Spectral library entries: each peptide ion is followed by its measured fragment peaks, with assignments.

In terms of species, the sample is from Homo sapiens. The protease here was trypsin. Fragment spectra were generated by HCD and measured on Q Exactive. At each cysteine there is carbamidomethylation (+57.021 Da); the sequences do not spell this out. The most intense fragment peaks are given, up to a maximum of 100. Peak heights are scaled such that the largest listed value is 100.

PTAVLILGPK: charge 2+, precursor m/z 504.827
108.369  3
110.071  6
120.081  50
120.767  3
126.092  3
129.102  27 y1-H2O
130.086  15 y1-NH3
136.075  22
143.118  5
145.097  6 internal TA-CO
147.113  20 y1
153.102  4
155.081  13 internal GP
162.091  16
171.113  73 a2
173.092  11 internal TA
173.127  6
175.119  3
181.097  44 b2-H2O
198.185  3
199.107  26 b2
199.180  4
200.139  7
207.113  100
226.154  15 y2-H2O
227.138  4 y2-NH3
228.134  12
229.155  6
235.107  6
244.166  35 y2
249.158  3
252.134  21 b3-H2O
258.144  7
270.144  17 b3
272.160  20 internal TAV
276.158  4
279.973  3
283.174  3 y3-H2O
284.197  26 internal AVL
301.186  68 y3
341.217  12 a4
367.232  3
368.192  5
369.212  5 b4
385.243  15 internal TAVL
395.228  4
397.280  7 internal AVLI
414.270  45 y4
418.996  4
447.013  5
460.273  4
498.334  3
527.359  24 y5
547.308  12
640.440  22 y6
668.625  3
739.504  26 y7
774.432  4
810.547  31 y8
911.582  26 y9
Conf.: 99%